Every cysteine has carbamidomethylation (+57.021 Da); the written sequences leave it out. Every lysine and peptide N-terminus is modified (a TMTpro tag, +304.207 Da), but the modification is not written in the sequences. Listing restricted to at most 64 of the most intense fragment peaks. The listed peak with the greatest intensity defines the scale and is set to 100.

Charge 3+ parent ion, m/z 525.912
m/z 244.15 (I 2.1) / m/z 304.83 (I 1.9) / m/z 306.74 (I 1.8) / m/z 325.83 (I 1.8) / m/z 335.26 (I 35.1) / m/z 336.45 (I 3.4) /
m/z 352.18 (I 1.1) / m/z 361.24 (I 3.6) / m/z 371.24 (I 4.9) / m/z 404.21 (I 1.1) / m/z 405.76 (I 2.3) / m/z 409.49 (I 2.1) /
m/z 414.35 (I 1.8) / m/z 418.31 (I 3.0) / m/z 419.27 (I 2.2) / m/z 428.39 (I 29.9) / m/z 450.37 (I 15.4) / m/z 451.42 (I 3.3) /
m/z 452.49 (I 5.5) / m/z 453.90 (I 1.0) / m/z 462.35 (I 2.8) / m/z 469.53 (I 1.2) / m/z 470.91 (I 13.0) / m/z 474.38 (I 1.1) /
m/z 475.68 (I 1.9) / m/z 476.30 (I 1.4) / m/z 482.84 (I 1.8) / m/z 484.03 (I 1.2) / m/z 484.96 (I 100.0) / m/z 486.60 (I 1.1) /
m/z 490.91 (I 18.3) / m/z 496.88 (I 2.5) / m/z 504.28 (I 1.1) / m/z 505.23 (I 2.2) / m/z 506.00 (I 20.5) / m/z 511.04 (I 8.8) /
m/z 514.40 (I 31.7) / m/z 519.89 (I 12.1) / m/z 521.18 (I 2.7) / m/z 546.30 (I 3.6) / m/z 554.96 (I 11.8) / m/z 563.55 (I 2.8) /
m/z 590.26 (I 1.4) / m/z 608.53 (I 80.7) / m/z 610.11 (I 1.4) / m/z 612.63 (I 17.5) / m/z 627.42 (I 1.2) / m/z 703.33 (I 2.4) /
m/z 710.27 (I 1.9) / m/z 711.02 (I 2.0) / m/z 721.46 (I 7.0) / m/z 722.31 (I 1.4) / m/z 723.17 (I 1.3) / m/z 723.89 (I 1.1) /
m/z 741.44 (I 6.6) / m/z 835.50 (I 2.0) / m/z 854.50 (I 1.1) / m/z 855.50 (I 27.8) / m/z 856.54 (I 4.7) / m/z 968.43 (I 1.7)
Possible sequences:
  FCENLSADCR, very strong
Mods: only the fixed ones; Formula: C58[13C]7H103N17[15N]2O22S2; Bond coverage: 7 of 9; From protein: Serine/threonine-protein phosphatase 2A 65 kDa regulatory subunit A alpha isoform (Ppp2r1a, Q76MZ3); Observed mass: 1574.714 Da; Specificity: one end was not made by the enzyme; Order not shown by the fragments: C2-E3, C9-R10
Labelled peaks: 335.26 [y(2)] | 361.24 [y(6)++] | 409.49 [y(7)-H2O++] | 418.31 [y(7)++] | 428.39 [b(4)++] | 450.37 [y(3)] | 451.42 [y(3) iso1] | 452.49 [b(1)] | 484.96 [b(5)++] | 521.18 [y(4)] | 554.96 [b(7)-H2O++] | 608.53 [y(5)] | 612.63 [b(2) or b(8)-H2O++] | 721.46 [y(6)] | 722.31 [y(6) iso1] | 741.44 [b(3)] | 835.50 [y(7)] | 855.50 [b(4)] | 856.54 [b(4) iso1]

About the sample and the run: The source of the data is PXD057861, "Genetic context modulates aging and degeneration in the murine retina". This sample is of Mus musculus origin. The protease here was trypsin. How were the spectra acquired? On Orbitrap Eclipse, using CID. Fragment masses are of low resolution, good to about 0.5 m/z.